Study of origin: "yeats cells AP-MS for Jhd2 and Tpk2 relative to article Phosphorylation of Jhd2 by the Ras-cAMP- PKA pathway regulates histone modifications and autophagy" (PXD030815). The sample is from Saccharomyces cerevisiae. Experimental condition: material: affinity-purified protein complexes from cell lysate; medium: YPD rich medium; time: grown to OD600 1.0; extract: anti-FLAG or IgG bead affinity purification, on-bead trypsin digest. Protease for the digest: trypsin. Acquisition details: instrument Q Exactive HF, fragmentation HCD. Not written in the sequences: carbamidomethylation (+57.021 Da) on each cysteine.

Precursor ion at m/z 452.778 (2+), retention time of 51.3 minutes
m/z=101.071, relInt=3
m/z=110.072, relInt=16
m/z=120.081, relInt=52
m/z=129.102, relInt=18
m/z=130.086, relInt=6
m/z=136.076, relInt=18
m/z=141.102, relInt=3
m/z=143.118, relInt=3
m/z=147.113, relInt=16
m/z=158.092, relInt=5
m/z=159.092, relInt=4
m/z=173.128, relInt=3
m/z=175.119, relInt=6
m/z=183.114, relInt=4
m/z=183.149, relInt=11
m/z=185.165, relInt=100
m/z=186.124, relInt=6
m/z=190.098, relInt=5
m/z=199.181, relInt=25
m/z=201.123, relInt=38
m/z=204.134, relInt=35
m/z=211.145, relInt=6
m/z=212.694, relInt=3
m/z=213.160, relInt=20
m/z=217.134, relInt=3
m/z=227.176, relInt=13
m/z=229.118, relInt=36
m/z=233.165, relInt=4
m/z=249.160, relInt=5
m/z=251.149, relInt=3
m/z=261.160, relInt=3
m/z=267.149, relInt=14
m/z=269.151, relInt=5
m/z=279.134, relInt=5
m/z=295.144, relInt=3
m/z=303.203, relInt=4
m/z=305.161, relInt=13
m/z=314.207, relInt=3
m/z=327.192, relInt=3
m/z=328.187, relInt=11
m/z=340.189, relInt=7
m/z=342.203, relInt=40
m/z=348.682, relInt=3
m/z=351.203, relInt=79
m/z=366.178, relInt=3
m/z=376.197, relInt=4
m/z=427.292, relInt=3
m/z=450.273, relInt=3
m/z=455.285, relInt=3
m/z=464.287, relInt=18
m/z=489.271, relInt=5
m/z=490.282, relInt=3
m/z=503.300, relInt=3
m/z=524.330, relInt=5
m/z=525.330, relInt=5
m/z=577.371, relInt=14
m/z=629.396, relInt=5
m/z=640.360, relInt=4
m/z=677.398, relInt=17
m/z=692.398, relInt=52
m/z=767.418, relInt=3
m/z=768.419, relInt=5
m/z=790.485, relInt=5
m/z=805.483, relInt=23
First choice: VLDLIFGK
Confidence: 99%
Lower-ranked matches: nothing close
PTMs: none
Chemical formula: C44H73N9O11
Bond coverage: 7 of 7
From protein: U3 small nucleolar RNA-associated protein 8 (UTP8, P53276)
Residues: 506-513
Precursor neutral mass: 903.541 Da
Residues whose order the peaks leave open: none
Matched peaks: 120.08 F immonium | 129.10 y1-H2O+ | 130.09 y1-NH3+ | 147.11 y1+ | 185.17 a2+ | 186.12 y2-H2O+ | 199.18 internal LI-CO | 201.12 internal LD-CO | 204.13 y2+ | 213.16 b2+ | 227.18 internal LI | 229.12 internal LD | 233.17 internal IF-CO | 261.16 internal IF | 328.19 b3+ | 342.20 internal LDL | 351.20 y3+ | 455.29 internal LDLI | 464.29 y4+ | 489.27 internal DLIF | 577.37 y5+ | 692.40 y6+ | 805.48 y7+